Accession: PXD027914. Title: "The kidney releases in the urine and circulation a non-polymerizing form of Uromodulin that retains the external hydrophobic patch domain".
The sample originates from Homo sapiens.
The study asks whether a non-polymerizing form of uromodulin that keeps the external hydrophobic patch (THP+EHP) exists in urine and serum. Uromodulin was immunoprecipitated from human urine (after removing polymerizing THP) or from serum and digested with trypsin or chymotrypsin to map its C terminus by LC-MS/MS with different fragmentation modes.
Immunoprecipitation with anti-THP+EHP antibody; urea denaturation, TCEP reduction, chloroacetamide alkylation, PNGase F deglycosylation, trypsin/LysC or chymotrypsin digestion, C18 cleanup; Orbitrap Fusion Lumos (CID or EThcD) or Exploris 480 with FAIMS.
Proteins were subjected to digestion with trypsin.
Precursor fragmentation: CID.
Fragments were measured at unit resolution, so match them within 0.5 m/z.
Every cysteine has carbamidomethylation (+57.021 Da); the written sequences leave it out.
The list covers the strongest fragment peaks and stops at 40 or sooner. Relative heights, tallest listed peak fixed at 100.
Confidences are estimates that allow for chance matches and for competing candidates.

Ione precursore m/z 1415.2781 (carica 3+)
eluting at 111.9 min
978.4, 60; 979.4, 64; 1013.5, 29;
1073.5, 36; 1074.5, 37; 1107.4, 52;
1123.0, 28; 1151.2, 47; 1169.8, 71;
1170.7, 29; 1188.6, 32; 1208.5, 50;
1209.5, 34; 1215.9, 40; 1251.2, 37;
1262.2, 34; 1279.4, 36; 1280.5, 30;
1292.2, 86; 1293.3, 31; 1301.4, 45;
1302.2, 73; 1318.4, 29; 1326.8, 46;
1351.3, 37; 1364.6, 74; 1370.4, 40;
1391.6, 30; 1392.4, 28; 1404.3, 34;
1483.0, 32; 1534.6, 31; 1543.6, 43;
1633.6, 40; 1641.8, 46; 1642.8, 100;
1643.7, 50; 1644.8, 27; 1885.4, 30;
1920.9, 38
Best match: KCDPTEVELDN(deam)QIVTATQSNICDEDSATETCYTYDR isolated at M+1
Probability correct: 50%
Alternative assignments: KCDPTEVELDNQIVTATQ(deam)SNICDEDSATETCYTYDR isolated at M+1 - 10%; KCDPTEVELDN(deam)QIVTATQSN(deam)ICDEDSATETCYTYDR - 10%; KCDPTEVELDN(deam)QIVTATQ(deam)SNICDEDSATETCYTYDR - 5%
Measured neutral mass: 4242.812 Da (M+1 peak)
Ions assigned, assuming the first:
m/z 978.4: y(7)
m/z 1013.5: b(18)-H2O++
m/z 1107.4: y(8)
m/z 1123.0: b(20)++
m/z 1208.5: y(9)
m/z 1209.5: y(9) isotope
m/z 1279.4: y(10)
m/z 1280.5: y(10) isotope
m/z 1301.4: y(22)++
m/z 1483.0: b(26)++
m/z 1543.6: b(13)
m/z 1633.6: b(29)++ or y(28)-H2O++
m/z 1642.8: y(28)++